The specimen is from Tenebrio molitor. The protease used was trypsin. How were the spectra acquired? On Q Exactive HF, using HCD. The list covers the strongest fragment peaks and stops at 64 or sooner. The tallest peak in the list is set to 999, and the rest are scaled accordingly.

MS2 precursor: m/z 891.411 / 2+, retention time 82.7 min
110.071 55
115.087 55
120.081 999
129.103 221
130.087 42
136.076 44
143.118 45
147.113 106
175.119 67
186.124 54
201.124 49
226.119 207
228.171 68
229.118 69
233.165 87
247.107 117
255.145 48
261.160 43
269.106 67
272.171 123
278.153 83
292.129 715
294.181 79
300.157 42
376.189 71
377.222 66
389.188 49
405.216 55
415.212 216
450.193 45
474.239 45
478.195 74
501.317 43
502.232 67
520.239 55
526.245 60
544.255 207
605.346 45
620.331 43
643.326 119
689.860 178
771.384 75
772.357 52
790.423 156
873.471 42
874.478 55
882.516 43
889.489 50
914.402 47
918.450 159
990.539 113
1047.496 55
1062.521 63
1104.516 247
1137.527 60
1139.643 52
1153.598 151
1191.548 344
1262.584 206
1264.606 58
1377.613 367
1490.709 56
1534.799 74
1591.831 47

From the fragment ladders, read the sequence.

Precursor m/z = 891.411, charge = 2+, neutral mass = 1780.807 Da.

y ions read from the C-terminal end; the starting point is water plus a proton (19.018):
y1 147.113: +128.095 = K
y2 278.153: +131.040 = M
y3 415.212: +137.059 = H
y4 544.255: +129.043 = E
y5 643.326: +99.071 = V
y6 771.384: +128.058 = Q
y7 918.450: +147.066 = F
y8 1047.496: +129.046 = E
y9 1104.516: +57.020 = G
y10 1191.548: +87.032 = S
y11 1262.584: +71.036 = A
y12 1377.613: +115.029 = D
y13 1490.709: +113.096 = L/I
Delta mass, final y ion to intact peptide (MH+): 291.11 = a gap that could be Q + Y

We read the b series from the N-terminus, starting from a proton (1.007):
b ion 292.129: +291.122 = a gap that could be Q + Y
b ion 405.216: +113.087 = L/I
b ion 520.239: +115.023 = D

Result: {291.122}LDASGEFQVEHMK, incomplete where a mass is shown. Read L as L or I.

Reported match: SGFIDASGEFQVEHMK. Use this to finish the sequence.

Gap 291.122 -> SGF (291.122)
Peptide mass: 1780.809 Da (calculated).

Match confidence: 99%
Fragment matches:
Imm-H: 110.071
Imm-F: 120.081
y(1)-H2O: 129.103
y(1)-NH3: 130.087
y(1): 147.113
internal-ID-CO: 201.124
internal-ID: 229.118
internal-FI-CO: 233.165
internal-FI: 261.160
internal-HM: 269.106
y(2): 278.153
b(3): 292.129
internal-IDA: 300.157
internal-FID: 376.189
a(4): 377.222
b(4): 405.216
y(3): 415.212
b(5)-H2O: 502.232
b(5): 520.239
y(4)-H2O: 526.245
y(4): 544.255
y(5): 643.326
y(6): 771.384
y(7): 918.450
y(8): 1047.496
y(9): 1104.516
y(10): 1191.548
y(11): 1262.584
y(12): 1377.613
y(13): 1490.709